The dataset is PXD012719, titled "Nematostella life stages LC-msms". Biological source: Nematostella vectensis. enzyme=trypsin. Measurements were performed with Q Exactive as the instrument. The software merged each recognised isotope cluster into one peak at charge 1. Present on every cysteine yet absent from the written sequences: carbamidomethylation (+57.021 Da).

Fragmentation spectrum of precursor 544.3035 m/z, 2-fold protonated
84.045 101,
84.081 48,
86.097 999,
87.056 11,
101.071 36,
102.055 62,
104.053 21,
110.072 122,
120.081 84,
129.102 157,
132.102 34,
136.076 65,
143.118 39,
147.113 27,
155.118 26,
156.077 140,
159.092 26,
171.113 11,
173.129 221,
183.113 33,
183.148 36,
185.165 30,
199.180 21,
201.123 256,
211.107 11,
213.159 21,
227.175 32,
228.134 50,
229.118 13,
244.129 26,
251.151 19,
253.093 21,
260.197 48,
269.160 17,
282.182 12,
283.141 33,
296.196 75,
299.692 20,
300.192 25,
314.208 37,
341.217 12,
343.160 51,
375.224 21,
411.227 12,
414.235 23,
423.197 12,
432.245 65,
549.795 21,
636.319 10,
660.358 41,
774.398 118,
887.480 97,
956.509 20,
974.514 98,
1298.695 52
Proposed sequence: LSLNDLGDKL [99%]
Elemental formula: C47H82N12O17; Calculated monoisotopic mass: 1086.5921 Da; Error: +0.3 ppm; Matched intensity: 66%; Cleavages seen: 8 of 9; Species: Nematostella vectensis; Cleavage: one end was not made by the enzyme; Residues the ladder does not order: D5-L6
Fragment ions: K-NH3 immonium 84.08 | L/I immonium 86.10 | N immonium 87.06 | y1 132.10 | int(LG-CO) 143.12 | int(LG) 171.11 | a2 173.13 | b2-H2O 183.11 | b2 201.12 | int(LN) 228.13 | int(DL) 229.12 | int(DK) 244.13 | y2 260.20 | b3-H2O 296.20 | b3 314.21 | int(LND) 343.16 | y3 375.22 | b4-NH3 411.23 | y4-H2O 414.24 | y4 432.25 | y6 660.36 | y7 774.40 | y8 887.48 | b9 956.51 | y9 974.51